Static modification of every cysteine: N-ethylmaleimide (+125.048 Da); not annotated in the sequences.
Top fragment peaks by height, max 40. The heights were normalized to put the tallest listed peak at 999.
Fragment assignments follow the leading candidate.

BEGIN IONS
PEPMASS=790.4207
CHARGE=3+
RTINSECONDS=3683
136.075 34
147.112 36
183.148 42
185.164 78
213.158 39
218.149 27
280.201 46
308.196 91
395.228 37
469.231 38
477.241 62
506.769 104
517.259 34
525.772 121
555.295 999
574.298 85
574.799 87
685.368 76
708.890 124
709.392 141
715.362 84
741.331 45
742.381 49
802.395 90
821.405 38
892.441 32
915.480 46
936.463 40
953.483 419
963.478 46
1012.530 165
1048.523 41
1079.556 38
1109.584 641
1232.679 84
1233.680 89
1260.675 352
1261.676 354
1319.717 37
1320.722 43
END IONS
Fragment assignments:
m/z 147.112: y(1)+ +K
m/z 218.149: y(2)+ +A
m/z 715.362: y(7)+
m/z 802.395: y(8)+ +S
m/z 915.480: y(9)+ +L
m/z 1012.530: y(10)+ +P
m/z 506.769: y(10)++
m/z 1109.584: y(11)+ +P
m/z 555.295: y(11)++
m/z 1319.717: y(13)+ +PI
m/z 708.890: y(14)++ +P
m/z 213.158: b(2)+ +LV
m/z 685.368: b(6)+
m/z 742.381: b(7)+ +G
m/z 953.483: b(9)+ +PN
m/z 477.241: b(9)++
m/z 525.772: b(10)++ +P
m/z 574.298: b(11)++ +P
m/z 1260.675: b(12)+ +I
m/z 936.463: b(9)-NH3+
m/z 517.259: b(10)-NH3++
m/z 185.164: a(2)+
m/z 1232.679: a(12)+
m/z 308.196: PPI internal
m/z 395.228: PPLS internal
m/z 136.075: imm. Y
m/z 574.799: b(11)++ 13C
m/z 709.392: y(14)++ 13C
m/z 1233.680: a(12)+ 13C
m/z 1261.676: b(12)+ 13C
m/z 1320.722: y(13)+ 13C
Best hit: LVYTHAGPNPPIPPLSPEAEAAK
P(correct): 99%
Other contenders: n/a
Elemental formula: C109H169N27O32
Share of listed intensity explained: 93%
Bonds covered: 13 of 22
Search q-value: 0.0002

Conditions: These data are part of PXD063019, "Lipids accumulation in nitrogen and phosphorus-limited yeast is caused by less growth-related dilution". Species in the dataset: Yarrowia lipolytica and Rhodotorula toruloides. Sample details: strain: IFO0880; material: cells; method: label-free data-dependent acquisition, Orbitrap Fusion Lumos. Proteolysis was carried out with trypsin. The technique used to fragment the peptides was HCD.